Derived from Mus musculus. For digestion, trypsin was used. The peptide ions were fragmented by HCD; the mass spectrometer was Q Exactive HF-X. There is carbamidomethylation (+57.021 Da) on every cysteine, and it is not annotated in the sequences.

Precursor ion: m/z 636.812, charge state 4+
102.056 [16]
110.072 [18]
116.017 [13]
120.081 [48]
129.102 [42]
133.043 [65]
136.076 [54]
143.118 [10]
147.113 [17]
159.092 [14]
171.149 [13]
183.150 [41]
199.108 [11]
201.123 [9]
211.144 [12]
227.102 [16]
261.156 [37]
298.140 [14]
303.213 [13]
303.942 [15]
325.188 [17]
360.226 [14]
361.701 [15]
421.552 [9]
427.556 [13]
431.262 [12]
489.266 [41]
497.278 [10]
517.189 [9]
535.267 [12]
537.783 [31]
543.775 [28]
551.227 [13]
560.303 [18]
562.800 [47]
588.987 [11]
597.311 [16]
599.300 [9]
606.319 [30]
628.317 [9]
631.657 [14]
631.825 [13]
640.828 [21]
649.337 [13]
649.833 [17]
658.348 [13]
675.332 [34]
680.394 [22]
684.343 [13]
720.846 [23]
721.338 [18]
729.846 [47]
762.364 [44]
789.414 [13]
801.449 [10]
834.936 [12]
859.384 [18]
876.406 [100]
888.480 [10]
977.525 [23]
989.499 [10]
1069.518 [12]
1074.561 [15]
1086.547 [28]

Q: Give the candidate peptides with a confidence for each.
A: VKAHIMPAEFSSCPLNSDEAVNK (confidence 0.99)

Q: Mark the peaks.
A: 102.06 = E immonium, 110.07 = H immonium, 120.08 = F immonium, 129.10 = y1-H2O, 133.04 = C(cam) immonium, 147.11 = y1, 211.14 = b2-NH3, 261.16 = y2, 298.14 = int PAE, 325.19 = int PLN, 360.23 = y3, 431.26 = y4, 489.27 = b9^2, 535.27 = y10-NH3^2, 543.78 = y10^2, 560.30 = y5, 562.80 = b10^2, 597.31 = b11-H2O^2, 606.32 = b11^2, 640.83 = b12-H2O^2, 649.83 = b12^2, 675.33 = y6, 680.39 = b6, 720.85 = b13-H2O^2, 721.34 = b13-NH3^2, 729.85 = b13^2, 762.36 = y7, 859.38 = y8-NH3, 876.41 = y8, 977.53 = b9, 989.50 = y9, 1069.52 = y10-NH3, 1086.55 = y10

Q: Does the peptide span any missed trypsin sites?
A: Count: 1. Location: after K2.